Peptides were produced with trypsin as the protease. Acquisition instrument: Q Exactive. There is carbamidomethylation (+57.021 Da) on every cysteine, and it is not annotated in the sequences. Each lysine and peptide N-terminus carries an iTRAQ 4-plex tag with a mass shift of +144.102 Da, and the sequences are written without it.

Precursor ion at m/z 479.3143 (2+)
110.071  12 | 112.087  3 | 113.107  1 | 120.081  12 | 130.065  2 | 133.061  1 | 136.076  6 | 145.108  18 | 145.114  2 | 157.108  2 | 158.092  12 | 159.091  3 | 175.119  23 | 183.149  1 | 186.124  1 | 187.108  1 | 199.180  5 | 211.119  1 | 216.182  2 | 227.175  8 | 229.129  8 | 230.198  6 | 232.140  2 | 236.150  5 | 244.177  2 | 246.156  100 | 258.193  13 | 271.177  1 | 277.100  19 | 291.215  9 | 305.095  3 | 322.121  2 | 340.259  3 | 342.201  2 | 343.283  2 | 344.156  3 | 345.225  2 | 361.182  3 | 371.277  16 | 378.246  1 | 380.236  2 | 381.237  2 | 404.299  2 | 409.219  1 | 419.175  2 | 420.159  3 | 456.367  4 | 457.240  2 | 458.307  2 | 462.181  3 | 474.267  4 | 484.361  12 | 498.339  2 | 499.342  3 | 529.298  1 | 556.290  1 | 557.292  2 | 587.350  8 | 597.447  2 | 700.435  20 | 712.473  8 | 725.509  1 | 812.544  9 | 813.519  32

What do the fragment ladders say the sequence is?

The 2+ precursor ion, m/z 479.3143, has neutral mass 956.614 Da.

We read the y series from the C-terminus, starting from water plus a proton (19.018):
y1 175.119: +156.101 = R
y2 246.156: +71.037 = A
y3 361.182: +115.026 = D
y4 474.267: +113.085 = L/I
y5 587.350: +113.083 = L/I
y6 700.435: +113.085 = L/I
Intact peptide (MH+) less the final y ion: 257.19 = L/I with the terminal +144.10

Start at 1.007 (a proton) and follow the b series from the N-terminus:
b1 258.193: +257.186 = L/I with the terminal +144.10
b2 371.277: +113.084 = L/I
b3 484.361: +113.084 = L/I
b4 597.447: +113.086 = L/I
b5 712.473: +115.026 = D
Mass difference, last b ion to MH+ minus H2O: 227.14 = maybe A + R, or L/I + N, or Q + V; order not shown

The assignment is LLILDAR, and calculation gives its mass as 956.614 Da. The mass differences alone cannot distinguish L from I.

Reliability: 99%
Peaks accounted for: 175.119 y1+; 246.156 y2+; 361.182 y3+; 474.267 y4+; 587.350 y5+; 700.435 y6+; 258.193 b1+; 371.277 b2+; 484.361 b3+; 597.447 b4+; 712.473 b5+; 157.108 y1-H2O+; 158.092 y1-NH3+; 229.129 y2-NH3+; 344.156 y3-NH3+; 457.240 y4-NH3+; 230.198 a1+; 343.283 a2+; 456.367 a3+; 199.180 int. LI-CO; 227.175 int. LI; 340.259 int. LIL; 342.201 int. ILD; 112.087 Imm-R-NH3; 145.108 intact tag